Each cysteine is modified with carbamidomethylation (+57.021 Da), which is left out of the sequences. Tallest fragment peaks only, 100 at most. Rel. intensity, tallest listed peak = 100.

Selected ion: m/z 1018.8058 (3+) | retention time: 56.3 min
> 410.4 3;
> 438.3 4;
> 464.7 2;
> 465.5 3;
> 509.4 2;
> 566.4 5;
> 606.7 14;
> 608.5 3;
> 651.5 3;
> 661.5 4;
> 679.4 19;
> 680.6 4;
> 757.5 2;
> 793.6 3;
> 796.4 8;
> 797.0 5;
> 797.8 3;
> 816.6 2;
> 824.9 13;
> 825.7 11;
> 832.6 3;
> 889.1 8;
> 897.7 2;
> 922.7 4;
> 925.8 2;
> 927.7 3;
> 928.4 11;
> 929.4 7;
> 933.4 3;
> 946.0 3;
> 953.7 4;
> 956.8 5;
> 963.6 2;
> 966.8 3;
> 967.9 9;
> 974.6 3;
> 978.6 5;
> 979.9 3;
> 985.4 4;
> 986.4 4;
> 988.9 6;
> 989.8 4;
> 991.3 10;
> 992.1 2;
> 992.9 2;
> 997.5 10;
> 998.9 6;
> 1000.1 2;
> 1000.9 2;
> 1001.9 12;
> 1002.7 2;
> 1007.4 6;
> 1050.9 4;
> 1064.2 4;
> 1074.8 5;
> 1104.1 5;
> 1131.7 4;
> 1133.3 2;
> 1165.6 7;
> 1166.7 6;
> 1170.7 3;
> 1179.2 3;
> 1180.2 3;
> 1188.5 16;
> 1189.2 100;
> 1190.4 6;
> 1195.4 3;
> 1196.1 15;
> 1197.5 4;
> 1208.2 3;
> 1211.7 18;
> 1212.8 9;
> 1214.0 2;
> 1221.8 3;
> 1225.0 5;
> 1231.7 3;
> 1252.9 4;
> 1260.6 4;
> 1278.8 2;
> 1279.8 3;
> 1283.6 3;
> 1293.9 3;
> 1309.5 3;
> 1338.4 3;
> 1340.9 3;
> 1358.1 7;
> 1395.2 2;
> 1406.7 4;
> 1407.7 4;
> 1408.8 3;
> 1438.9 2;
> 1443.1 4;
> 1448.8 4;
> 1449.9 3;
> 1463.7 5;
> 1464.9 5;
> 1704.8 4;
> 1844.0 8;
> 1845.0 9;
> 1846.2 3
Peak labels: 928.4 -> y10 | 1211.7 -> y13 +PGE | 606.7 -> y13 2+ | 796.4 -> y17 2+ | 824.9 -> y18 2+ +G | 889.1 -> y19 2+ +Q | 991.3 -> y21 2+ +GF | 1188.5 -> y25 2+ | 1252.9 -> y27 2+ +GA | 438.3 -> b5 | 608.5 -> b7 +P(ox)G | 679.4 -> b8 +A | 1074.8 -> b12 | 1131.7 -> b13 +G | 1278.8 -> b14 +F | 1406.7 -> b15 +Q | 1463.7 -> b16 +G | 1844.0 -> b20 | 929.4 -> y10 iso1 | 1212.8 -> y13 iso1 | 1407.7 -> b15 iso1 | 1845.0 -> b20 iso1
Shortlist:
1. GLP(ox)GPP(ox)GAP(ox)GPQGFQGPPGEPGEPGGSGPMGP(ox)R (confidence 0.20)
2. GLPGP(ox)P(ox)GAP(ox)GPQGFQGPPGEPGEP(ox)GGSGPMGPR (confidence 0.15)
Same sequence; the site is what is uncertain.

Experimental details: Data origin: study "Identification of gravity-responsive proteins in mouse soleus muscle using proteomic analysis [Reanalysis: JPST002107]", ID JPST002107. This one is from Mus musculus. The sample: strain: C57BL/6J; material: soleus muscle; treatment: hypergravity. The peptides come from proteins digested with trypsin. The peptides were measured on LTQ Orbitrap Elite. The fragment scans are low resolution (about ±0.5 m/z).